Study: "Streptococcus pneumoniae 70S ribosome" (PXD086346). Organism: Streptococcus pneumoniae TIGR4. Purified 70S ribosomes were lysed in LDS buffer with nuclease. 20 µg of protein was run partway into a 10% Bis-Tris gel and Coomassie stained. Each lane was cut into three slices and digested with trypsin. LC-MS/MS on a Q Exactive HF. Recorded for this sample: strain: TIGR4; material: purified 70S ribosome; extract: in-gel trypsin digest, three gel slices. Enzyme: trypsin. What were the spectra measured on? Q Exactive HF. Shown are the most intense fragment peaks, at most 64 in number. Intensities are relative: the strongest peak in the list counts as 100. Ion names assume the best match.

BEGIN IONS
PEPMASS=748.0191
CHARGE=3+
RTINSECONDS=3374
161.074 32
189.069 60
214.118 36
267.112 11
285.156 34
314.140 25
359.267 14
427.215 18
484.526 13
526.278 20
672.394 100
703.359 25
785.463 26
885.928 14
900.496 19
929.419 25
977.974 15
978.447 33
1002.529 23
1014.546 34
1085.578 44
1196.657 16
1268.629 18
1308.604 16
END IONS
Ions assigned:
  161.07 a2
  189.07 b2
  703.36 y6
  885.93 y17 2+
  929.42 y18 2+
  977.97 y19 2+
  1002.53 y9
  1268.63 y11
Potential peptides:
1) GMVPSGASTGEHEAVELRDGDK (prob. 90%)
PTMs: none; Molecular formula: C91H148N28O36S; Theoretical neutral mass: 2241.0332 Da; Share of listed intensity explained: 31%; Protein: Enolase (eno, Q97QS2); Protein positions: 35-56; Protein's organism: Streptococcus pneumoniae; Residues whose order the peaks leave open: G1-M2, G6-E11, H12-E13, A14-E16, L17-K22